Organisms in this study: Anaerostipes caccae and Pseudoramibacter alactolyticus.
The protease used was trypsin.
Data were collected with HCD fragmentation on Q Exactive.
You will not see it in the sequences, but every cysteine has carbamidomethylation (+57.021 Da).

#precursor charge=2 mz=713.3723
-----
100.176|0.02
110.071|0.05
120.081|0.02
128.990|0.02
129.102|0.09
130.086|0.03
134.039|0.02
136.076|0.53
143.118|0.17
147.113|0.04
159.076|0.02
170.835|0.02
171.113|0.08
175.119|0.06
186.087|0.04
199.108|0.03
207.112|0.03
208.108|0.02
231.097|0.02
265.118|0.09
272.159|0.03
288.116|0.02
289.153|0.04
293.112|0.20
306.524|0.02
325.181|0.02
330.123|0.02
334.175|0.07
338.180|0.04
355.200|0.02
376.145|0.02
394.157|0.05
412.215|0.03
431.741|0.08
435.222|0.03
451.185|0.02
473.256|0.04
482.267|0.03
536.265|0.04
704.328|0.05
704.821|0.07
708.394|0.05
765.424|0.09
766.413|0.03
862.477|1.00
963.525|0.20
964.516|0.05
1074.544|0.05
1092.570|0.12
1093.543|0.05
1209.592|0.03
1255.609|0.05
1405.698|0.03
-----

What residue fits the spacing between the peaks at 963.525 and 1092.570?
The gap comes to 129.045. The residue that fits is glutamate (E), residue mass 129.043.

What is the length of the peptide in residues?
13 amino acid residues.

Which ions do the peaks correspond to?
862.48 -> y8, 136.08 -> Imm-Y, 963.53 -> y9, 293.11 -> int YE, 143.12 -> a2, 1092.57 -> y10, 765.42 -> y7, 265.12 -> int YE-CO, 171.11 -> b2, 431.74 -> y8^2, 334.18 -> b3, 175.12 -> y1, 394.16 -> int YET, 473.26 -> y9-H2O^2, 338.18 -> y2, 199.11 -> int TP, 412.22 -> int PGGSI, 482.27 -> y9^2, 231.10 -> int ET

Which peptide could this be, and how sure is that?
GIYETPGGSILYR
Confidence in the match: 99%

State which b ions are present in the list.
b2 and b3.

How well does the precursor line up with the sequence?
Theoretical m/z = 713.3723, thus error = 0.0 ppm.

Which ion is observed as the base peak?
The peak at m/z 862.477 comes from y8, that is, the last 8 residues (PGGSILYR), charge 1+.

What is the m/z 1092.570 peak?
m/z 1092.570 represents y10, namely the last 10 residues (ETPGGSILYR), charge 1+.